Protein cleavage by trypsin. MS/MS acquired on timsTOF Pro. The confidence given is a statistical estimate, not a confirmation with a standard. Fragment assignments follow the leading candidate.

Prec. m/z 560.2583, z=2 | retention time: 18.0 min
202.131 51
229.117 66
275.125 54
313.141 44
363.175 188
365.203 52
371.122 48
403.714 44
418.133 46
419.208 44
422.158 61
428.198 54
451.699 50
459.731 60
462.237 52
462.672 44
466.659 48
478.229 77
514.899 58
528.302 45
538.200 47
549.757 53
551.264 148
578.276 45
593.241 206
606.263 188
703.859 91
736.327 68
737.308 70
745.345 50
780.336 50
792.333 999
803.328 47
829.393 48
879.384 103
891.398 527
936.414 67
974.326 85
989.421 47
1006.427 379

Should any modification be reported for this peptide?
No reportable modification.

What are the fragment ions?
y3 at 363.175, y5 at 606.263, y7 at 792.333, y8 at 891.398, y9 at 1006.427, b2 at 229.117

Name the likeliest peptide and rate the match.
IDVGEQDGMR [very high]

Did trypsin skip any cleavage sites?
No missed sites.

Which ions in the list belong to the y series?
y3, y5, y7, y8 and y9.

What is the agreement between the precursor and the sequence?
theoretical_mz=560.2586; error=-0.5 ppm.